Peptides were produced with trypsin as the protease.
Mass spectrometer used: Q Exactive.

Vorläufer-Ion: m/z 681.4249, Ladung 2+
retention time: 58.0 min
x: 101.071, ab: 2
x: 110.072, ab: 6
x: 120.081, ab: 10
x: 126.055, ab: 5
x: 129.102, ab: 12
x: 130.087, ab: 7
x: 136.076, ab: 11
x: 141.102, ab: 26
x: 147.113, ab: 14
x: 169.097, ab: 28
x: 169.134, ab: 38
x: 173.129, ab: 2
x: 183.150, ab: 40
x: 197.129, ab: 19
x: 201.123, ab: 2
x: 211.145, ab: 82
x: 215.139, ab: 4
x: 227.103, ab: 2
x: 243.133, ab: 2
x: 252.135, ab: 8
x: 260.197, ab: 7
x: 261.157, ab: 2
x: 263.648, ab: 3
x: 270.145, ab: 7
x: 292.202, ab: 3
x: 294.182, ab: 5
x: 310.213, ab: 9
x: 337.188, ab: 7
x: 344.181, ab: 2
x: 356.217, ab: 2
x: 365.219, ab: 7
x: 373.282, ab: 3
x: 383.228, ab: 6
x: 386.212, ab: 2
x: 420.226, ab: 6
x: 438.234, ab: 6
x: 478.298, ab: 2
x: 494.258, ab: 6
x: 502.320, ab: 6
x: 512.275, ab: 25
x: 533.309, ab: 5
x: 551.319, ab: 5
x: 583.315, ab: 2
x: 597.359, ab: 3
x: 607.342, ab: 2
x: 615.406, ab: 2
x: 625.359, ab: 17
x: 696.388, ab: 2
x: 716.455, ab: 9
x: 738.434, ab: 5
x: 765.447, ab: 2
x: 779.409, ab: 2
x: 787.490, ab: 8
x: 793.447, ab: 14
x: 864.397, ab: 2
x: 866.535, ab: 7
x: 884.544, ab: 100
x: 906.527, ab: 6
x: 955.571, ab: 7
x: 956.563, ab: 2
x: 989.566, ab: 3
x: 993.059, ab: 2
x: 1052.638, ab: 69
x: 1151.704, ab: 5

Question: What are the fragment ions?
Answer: y1 +K (147.113), y2 +L (260.197), y3 +I (373.282), y4 +E (502.320), y5 +L (615.406), y6 +T (716.455), y7 +A (787.490), y8 +P (884.544), y9 +A (955.571), y10 +P (1052.638), y11 +V (1151.704), b2 +IP (211.145), b3 +V (310.213), b5 +PA (478.298), b10 (989.566), y1-H2O (129.102), y1-NH3 (130.087), y8-H2O (866.535), b3-H2O (292.202), a2 (183.150), int PA-CO (141.102), int PA (169.097), int PV-CO (169.134), int PV (197.129), int TL (215.139), int LE (243.133), int PAT-H2O (252.135), int PAT (270.145), int PVP (294.182), int PAPA (337.188), int TLE (344.181), int LEI (356.217), int PVPA (365.219), int PATL (383.228), int PAPAT (438.234), int PATLE (512.275), int PVPAPA (533.309), int PAPATL (551.319), int PATLEI (625.359)

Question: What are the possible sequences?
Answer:
1. IPVPAPATLEILK [99%]

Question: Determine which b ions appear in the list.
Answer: b2, b3, b5 and b10.

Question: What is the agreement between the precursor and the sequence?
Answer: +1.7 ppm, based on a calculated m/z of 681.4238.